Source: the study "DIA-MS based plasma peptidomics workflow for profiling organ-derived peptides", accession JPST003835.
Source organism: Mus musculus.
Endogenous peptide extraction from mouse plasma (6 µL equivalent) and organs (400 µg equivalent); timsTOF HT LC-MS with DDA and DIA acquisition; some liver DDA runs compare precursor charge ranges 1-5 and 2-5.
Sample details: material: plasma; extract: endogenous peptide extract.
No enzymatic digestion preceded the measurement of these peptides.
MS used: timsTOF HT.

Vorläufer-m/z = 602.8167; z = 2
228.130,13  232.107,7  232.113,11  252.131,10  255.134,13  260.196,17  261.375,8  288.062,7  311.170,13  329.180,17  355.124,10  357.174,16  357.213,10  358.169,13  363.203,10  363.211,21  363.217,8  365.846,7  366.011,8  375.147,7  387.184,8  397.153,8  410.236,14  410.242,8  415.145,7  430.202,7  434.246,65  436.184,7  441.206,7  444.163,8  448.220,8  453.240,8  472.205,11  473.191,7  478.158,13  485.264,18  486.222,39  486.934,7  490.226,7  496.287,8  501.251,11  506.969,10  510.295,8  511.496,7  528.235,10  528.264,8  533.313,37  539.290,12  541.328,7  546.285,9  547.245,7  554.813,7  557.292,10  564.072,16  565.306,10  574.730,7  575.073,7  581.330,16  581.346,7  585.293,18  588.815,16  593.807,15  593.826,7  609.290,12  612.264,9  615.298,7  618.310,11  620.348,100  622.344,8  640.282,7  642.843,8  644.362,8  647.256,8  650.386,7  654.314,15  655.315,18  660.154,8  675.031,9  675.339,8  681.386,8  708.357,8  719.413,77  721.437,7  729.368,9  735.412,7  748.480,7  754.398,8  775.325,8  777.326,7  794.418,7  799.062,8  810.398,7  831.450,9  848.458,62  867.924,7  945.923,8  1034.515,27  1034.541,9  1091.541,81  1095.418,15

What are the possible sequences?
LGGEEVSVACKL
Match confidence: 99%

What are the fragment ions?
b3 = 228.13, int(CK) = 232.11, y2 = 260.20, a4 = 329.18, b4 = 357.17, int(VSVA) = 357.21, y3 = 363.20, y4 = 434.25, b5 = 486.22, b11-H2O 2+ = 528.26, y5 = 533.31, a6 = 557.29, b6 = 585.29, parent-H2O 2+ = 593.81, y6 = 620.35, b7-H2O = 654.31, y7 = 719.41, y8 = 848.46, y10 = 1034.52, y11 = 1091.54

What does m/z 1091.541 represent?
Assignment for m/z 1091.541: y11, i.e. the last 11 residues (GGEEVSVACKL), charge 1+.

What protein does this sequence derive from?
Alpha-2-HS-glycoprotein (Ahsg, P29699), residues 238 to 249.

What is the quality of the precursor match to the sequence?
By calculation the m/z is 602.8157, which means an error of +1.6 ppm.

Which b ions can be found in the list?
b3, b4, b5 and b6.